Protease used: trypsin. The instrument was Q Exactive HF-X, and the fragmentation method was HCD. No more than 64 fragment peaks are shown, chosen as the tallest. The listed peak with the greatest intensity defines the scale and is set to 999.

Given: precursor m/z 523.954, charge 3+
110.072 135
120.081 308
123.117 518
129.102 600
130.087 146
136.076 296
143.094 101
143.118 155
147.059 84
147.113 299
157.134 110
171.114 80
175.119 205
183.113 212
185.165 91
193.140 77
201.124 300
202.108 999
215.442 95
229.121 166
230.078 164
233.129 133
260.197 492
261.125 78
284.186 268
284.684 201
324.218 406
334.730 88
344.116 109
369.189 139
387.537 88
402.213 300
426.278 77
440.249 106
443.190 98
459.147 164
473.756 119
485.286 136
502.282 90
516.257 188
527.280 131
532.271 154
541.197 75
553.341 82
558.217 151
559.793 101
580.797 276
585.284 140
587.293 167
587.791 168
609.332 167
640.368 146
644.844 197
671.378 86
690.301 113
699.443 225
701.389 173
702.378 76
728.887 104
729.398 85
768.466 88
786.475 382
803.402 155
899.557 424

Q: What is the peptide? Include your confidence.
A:
- LDDNNVISPKVDLK (prob. 0.99)

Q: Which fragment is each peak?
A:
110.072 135 ?
120.081 308 ?
123.117 518 ?
129.102 600 y1-H2O
130.087 146 y1-NH3
136.076 296 ?
143.094 101 ?
143.118 155 ?
147.059 84 ?
147.113 299 y1
157.134 110 ?
171.114 80 ?
175.119 205 ?
183.113 212 ?
185.165 91 ?
193.140 77 ?
201.124 300 a2
202.108 999 ?
215.442 95 ?
229.121 166 b2
230.078 164 ?
233.129 133 ?
260.197 492 y2
261.125 78 ?
284.186 268 ?
284.684 201 ?
324.218 406 ?
334.730 88 ?
344.116 109 ?
369.189 139 ?
387.537 88 ?
402.213 300 ?
426.278 77 ?
440.249 106 internal-PKVD
443.190 98 internal-DNNV
459.147 164 internal-DDNN
473.756 119 ?
485.286 136 ?
502.282 90 ?
516.257 188 ?
527.280 131 ?
532.271 154 ?
541.197 75 ?
553.341 82 ?
558.217 151 ?
559.793 101 ?
580.797 276 ?
585.284 140 ?
587.293 167 ?
587.791 168 ?
609.332 167 ?
640.368 146 ?
644.844 197 ?
671.378 86 y12²⁺
690.301 113 ?
699.443 225 y6
701.389 173 ?
702.378 76 ?
728.887 104 y13²⁺
729.398 85 ?
768.466 88 y7-H2O
786.475 382 y7
803.402 155 ?
899.557 424 y8